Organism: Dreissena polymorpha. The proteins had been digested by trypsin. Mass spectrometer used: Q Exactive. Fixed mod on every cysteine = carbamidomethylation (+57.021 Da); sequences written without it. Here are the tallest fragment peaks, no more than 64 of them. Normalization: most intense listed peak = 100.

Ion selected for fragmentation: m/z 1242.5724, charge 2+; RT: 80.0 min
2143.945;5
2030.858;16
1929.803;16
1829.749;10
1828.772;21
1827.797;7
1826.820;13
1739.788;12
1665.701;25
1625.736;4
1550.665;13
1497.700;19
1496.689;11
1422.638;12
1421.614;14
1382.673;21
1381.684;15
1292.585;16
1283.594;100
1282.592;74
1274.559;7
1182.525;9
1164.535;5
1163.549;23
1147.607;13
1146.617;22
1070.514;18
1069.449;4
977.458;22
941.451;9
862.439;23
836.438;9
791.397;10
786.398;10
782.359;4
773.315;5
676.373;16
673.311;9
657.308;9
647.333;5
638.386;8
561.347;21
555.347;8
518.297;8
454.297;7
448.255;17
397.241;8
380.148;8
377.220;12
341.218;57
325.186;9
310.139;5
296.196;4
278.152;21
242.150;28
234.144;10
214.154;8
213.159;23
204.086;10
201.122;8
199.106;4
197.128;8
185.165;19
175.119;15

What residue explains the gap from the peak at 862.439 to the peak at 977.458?
Peak-to-peak difference 115.019; matches aspartate (D), residue mass 115.027.

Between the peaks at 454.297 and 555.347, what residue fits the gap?
The two peaks differ by 101.050; this matches threonine (T), residue mass 101.048.

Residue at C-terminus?
K = lysine.

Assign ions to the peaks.
a2 185.165, b2 213.159, int(LQ-28) 214.154, int(LQ) 242.150, y2 278.152, b3 341.218, y3 377.220, int(TYD) 380.148, y4 448.255, b4 454.297, b5 555.347, y5 561.347, b6-18 638.386, y6 676.373, y7 791.397, y8 862.439, y9 977.458, y10 1163.549, y11-18 1274.559, y11 1292.585, y12 1421.614, y13 1550.665, y14 1665.701, y15 1828.772, y16 1929.803, y17 2030.858, y18 2143.945

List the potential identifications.
VLQLTTYDEEEWDADDLAVMK (0.99)

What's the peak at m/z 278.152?
That peak, m/z 278.152, is y2: the last 2 residues (MK), charge 1+.